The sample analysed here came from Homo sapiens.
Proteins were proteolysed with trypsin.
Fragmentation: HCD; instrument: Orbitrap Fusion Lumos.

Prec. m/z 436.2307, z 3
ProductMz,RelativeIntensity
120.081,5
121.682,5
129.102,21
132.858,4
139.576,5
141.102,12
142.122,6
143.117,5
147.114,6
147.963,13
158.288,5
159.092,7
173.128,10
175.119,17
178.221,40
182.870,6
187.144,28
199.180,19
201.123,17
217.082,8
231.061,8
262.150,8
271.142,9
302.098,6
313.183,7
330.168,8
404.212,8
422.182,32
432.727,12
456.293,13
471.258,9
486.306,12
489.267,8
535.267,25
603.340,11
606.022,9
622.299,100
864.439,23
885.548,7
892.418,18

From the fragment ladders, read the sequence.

Neutral precursor mass: 1305.670 Da, from m/z 436.2307 at charge 3+.

y series, C-terminal end first, starting from the mass of water plus a proton (19.018):
y1 175.119: +156.101 = R
y2 262.150: +87.031 = S
y3 422.182: +160.032 = C(+57.02)
y4 535.267: +113.085 = L/I
y5 622.299: +87.032 = S
y(n) 864.439: +242.140 = possibly E + L/I, or K + N
Last y ion to whole peptide (MH+): 442.24 = residues not identified by this step

From these steps alone: <442.24><242.140>SLC(cam)SR. Mass does not tell L from I, so L stands for either.

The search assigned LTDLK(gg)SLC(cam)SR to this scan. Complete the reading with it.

Gap 442.24 -> LTDL (442.243)
Gap 242.140 -> K(gg) (242.138)
Total: 1305.671 Da calculated, 1305.670 Da from the precursor.

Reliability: high
Peak assignments:
y5	622.299
y3	422.182
a2	187.144
y4	535.267
y6	864.439
y1	175.119
int SL	201.123
y6 2+	432.727
int SL-CO	173.128
int DLK(gg)	471.258
y2	262.150
b3	330.168
y7 2+	489.267
int TD	217.082